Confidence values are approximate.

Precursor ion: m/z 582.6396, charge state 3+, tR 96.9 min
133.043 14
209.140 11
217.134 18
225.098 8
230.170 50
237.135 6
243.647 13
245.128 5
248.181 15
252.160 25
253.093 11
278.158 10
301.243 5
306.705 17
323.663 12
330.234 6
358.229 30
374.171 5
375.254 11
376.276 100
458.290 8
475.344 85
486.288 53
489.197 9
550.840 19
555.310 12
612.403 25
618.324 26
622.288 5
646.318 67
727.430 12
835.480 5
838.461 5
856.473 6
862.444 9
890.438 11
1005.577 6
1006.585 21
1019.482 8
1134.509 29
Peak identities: y1 +K[TMT6plex] at 376.276; y2 +V at 475.344; y3 +H at 612.403; y3++ at 306.705; y4 +D at 727.430; y5 +E at 856.473; b1 +[TMT6plex]-Q at 358.229; b2 +Q at 486.288; b3 +C[Carbamidomethyl] at 646.318; b5 +PF at 890.438; b6 +E at 1019.482; b7 +D at 1134.509; y5-H2O at 838.461; a1 at 330.234; a2 at 458.290; a3 at 618.324; a5 at 862.444; internal HV-CO at 209.140; internal PF-CO at 217.134; internal DH-CO at 225.098; internal HV at 237.135; internal PF at 245.128; internal DH at 253.093; internal PFE at 374.171; internal PFED at 489.197; Imm-C(cam) at 133.043; tag ion at 230.170
Possible sequences: {"[TMT6plex]-QQC[Carbamidomethyl]PFEDHVK[TMT6plex]": "99%"}
PTMs: a TMT 6/10/11-plex tag on the N-terminus, carbamidomethylation on C3 and a TMT 6/10/11-plex tag on K10
Molecular formula: C71[13C]8H122N18[15N]2O22S
Monoisotopic mass: 1744.8972 Da
Precursor error: -0.2 ppm
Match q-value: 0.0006
Observed mass: 1744.897 Da
Peptide ends: one end was not made by the enzyme

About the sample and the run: The sample was obtained from Homo sapiens. Conditions of this sample: material: lung tissue; clinical group: never-smoker lung adenocarcinoma without EGFR or ALK alteration; extract: tryptic peptides, high-pH reversed-phase fraction, global proteome; fraction: 4. Digestion protease: trypsin. MS/MS on Q Exactive, fragmentation by HCD.